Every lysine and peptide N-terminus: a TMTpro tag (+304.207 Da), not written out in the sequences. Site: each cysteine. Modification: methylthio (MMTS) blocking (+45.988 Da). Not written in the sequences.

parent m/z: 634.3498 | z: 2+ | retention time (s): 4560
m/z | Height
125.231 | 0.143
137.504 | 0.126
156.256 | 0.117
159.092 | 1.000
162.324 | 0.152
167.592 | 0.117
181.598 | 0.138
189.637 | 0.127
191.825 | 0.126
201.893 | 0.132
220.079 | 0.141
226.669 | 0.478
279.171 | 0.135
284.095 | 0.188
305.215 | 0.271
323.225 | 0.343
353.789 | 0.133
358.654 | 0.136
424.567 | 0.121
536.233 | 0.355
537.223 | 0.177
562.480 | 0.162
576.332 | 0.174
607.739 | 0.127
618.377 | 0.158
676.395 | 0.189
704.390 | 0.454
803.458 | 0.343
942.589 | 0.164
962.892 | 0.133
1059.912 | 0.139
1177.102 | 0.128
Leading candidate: VGDQVWLF (high, 95%)
Elemental formula: C55[13C]7H91N11[15N]2O15; Monoisotopic mass: 1266.6933 Da; Share of listed intensity explained: 38%; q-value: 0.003; Protein: Alanine--tRNA ligase, cytoplasmic (AARS1, P49588); Protein positions: 585-592; Organism: Homo sapiens; Peptide ends: one end was not made by the enzyme
Matched peaks: 159.092 imm(W); 279.171 y2; 305.215 whole tag; 576.332 b3; 676.395 a4; 704.390 b4; 803.458 b5

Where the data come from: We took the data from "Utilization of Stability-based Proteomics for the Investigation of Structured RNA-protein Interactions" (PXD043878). The sample under study is from Homo sapiens. Sample conditions: strain: LNCaP; material: nuclear lysate. The sample was digested using trypsin. Measured on Orbitrap Exploris 480 (HCD).